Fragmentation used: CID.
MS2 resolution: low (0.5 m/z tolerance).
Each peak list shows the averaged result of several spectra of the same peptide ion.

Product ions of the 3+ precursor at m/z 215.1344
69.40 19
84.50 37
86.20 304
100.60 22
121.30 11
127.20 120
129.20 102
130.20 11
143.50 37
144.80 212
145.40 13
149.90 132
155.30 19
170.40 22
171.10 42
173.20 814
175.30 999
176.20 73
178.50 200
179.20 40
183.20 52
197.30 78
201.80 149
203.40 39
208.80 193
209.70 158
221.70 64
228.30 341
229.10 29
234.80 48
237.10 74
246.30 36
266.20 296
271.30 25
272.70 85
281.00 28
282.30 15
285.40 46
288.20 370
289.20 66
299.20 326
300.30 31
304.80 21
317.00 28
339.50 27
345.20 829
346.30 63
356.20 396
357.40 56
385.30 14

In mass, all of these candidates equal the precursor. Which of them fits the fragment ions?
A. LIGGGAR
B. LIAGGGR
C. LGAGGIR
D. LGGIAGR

C: LGAGGIR.

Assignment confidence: 0.98
Annotation:
175.30 y1 +R
288.20 y2 +I
144.80 y2++
345.20 y3 +G
173.20 y3++
201.80 y4++ +G
171.10 b2 +LG
299.20 b4 +AG
356.20 b5 +G
178.50 b5++
86.20 imm. L/I
357.40 b5 M+1